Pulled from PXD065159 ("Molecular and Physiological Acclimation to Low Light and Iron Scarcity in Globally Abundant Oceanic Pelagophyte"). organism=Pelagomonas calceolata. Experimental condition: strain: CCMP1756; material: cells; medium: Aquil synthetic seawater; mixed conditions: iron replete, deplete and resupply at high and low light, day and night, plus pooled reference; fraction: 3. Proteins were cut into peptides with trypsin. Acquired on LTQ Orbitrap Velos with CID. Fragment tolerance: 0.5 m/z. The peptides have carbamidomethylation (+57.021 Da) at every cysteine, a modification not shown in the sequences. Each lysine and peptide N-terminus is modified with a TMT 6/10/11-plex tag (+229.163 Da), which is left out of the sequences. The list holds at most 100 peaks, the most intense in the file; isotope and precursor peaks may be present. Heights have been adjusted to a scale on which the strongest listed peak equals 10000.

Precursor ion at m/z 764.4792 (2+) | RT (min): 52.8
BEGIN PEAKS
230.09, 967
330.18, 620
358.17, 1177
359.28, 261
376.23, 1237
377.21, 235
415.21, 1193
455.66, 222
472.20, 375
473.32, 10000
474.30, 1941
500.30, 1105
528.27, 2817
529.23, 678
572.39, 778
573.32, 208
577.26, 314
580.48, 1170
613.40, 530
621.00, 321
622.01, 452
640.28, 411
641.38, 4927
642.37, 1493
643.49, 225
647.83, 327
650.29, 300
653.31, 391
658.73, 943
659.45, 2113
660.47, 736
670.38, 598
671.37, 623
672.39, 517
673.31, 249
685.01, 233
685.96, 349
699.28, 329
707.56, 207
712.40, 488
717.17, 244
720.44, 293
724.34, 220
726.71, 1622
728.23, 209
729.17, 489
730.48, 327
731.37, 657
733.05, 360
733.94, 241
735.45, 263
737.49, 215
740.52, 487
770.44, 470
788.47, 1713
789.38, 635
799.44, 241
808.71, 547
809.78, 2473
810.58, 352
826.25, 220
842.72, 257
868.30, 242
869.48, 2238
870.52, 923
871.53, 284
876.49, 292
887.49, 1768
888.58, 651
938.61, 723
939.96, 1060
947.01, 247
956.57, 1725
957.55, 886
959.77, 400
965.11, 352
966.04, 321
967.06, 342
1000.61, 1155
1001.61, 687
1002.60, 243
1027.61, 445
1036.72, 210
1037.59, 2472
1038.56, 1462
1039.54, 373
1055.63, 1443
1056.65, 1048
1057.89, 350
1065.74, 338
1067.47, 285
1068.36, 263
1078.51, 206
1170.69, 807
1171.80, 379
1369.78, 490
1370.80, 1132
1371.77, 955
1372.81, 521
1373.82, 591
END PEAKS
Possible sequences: {"QGLLVESVPK": "99%"}
Bonds covered: 9 of 9; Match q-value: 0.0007; Source protein: Uncharacterized protein (PECAL_4P26480, A0A8J2SYB8); Protein's organism: Pelagomonas calceolata; Residues the ladder does not order: none
Identified fragments:
330.18 a_1
358.17 b_1
376.23 y_1
377.21 y_1 13C
415.21 b_2
473.32 y_2
474.30 y_2 13C
500.30 a_3
528.27 b_3
529.23 b_3 13C
572.39 y_3
573.32 y_3 13C
613.40 a_4
641.38 b_4
659.45 y_4
660.47 y_4 13C
740.52 b_5
770.44 y_5-H2O
788.47 y_5
789.38 y_5 13C
869.48 b_6
887.49 y_6
888.58 y_6 13C
938.61 b_7-H2O
956.57 b_7
957.55 b_7 13C
1000.61 y_7
1001.61 y_7 13C
1027.61 a_8
1037.59 b_8-H2O
1055.63 b_8
1056.65 b_8 13C
1170.69 y_9
1171.80 y_9 13C